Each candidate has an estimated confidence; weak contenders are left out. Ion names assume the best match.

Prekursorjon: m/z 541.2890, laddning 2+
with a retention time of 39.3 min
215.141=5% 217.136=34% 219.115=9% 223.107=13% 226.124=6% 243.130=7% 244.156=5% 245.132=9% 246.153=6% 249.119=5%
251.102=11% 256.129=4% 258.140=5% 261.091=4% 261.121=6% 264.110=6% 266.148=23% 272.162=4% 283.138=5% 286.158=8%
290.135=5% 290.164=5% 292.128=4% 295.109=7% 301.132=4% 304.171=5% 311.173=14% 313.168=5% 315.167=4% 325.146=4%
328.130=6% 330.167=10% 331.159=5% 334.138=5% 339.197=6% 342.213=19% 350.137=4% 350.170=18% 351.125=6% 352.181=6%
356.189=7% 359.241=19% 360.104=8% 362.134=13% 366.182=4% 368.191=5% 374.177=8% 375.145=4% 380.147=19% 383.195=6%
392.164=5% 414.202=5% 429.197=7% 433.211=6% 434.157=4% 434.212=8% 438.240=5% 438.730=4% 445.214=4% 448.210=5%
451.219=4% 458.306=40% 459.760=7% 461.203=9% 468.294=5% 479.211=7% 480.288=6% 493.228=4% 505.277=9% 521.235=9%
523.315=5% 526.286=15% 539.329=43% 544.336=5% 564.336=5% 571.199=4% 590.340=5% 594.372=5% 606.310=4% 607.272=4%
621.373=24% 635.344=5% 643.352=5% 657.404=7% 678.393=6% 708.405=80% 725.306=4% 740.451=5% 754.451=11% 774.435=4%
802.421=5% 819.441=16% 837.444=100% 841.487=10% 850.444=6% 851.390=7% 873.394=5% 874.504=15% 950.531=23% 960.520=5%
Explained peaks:
- y7, 837.444
- y6, 708.405
- y4, 458.306
- a2, 217.136
- y5, 621.373
- y8, 950.531
- y3-NH3, 342.213
- y3, 359.241
- int ESY, 380.147
- int SYV, 350.170
- y7-H2O, 819.441
- int ESY-H2O, 362.134
- int LES, 330.167
- b2, 245.132
- b4, 461.203
- b3, 374.177
- int ESYV, 479.211
- a4, 433.211
- y2, 246.153
- int LESY, 493.228
Call: MLESYVIAR
ID confidence: confident, 99%
Modifications: none; Theoretical neutral mass: 1080.5638 Da; Mass error: -0.3 ppm; Residues the ladder does not order: A8-R9

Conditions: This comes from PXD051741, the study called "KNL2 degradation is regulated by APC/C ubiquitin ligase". Sample from Arabidopsis thaliana. The sample: extract: IgG bead affinity purification, in-gel tryptic digest. The digestion used trypsin. The mass spectrometer was maXis.